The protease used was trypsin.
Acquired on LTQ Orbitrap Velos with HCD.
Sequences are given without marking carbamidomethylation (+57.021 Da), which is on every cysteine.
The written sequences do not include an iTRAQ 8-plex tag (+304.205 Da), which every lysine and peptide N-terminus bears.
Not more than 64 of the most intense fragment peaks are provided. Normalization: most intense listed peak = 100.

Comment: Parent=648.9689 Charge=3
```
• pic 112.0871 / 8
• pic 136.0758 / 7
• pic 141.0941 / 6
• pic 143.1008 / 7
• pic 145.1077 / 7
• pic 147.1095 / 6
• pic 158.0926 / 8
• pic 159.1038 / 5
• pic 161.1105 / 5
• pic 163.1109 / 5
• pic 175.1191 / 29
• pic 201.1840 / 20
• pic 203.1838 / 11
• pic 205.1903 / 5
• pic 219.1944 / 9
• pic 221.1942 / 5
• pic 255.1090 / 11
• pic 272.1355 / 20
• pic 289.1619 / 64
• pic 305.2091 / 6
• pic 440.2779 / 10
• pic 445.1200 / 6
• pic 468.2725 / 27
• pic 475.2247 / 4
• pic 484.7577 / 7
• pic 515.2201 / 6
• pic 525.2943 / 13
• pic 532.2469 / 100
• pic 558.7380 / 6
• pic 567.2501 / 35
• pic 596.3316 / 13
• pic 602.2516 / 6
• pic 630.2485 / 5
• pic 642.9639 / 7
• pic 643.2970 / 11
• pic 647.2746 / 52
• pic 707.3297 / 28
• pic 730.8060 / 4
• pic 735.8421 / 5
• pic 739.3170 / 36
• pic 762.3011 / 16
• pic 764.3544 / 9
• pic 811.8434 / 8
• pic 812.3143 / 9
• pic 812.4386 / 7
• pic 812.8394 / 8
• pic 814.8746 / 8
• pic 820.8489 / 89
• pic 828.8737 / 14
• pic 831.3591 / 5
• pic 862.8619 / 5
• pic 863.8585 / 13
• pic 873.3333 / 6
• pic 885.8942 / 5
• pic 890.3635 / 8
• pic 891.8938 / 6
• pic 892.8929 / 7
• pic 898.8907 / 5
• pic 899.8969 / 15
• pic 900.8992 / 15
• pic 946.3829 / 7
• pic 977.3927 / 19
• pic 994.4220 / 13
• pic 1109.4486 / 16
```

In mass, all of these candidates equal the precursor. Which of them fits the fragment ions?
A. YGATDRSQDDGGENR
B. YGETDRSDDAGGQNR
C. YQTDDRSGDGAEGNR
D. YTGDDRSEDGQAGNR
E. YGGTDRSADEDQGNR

Answer: A (YGATDRSQDDGGENR).

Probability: 99%
Identified fragments: 175.1191: y1, 289.1619: y2, 475.2247: y4, 532.2469: y5, 647.2746: y6, 762.3011: y7, 890.3635: y8, 977.3927: y9, 567.2501: y10^2+, 739.3170: y14^2+, 468.2725: b1, 525.2943: b2, 596.3316: b3, 484.7577: b6^2+, 707.3297: b10^2+, 735.8421: b11^2+, 764.3544: b12^2+, 828.8737: b13^2+, 885.8942: b14^2+, 158.0926: y1-NH3, 272.1355: y2-NH3, 515.2201: y5-NH3, 630.2485: y6-NH3, 873.3333: y8-NH3, 558.7380: y10-NH3^2+, 730.8060: y14-NH3^2+, 440.2779: a1, 642.9639: prec-H2O^3+, 643.2970: prec-NH3^3+, 112.0871: R-NH3 immonium, 136.0758: Y immonium, 305.2091: tag ion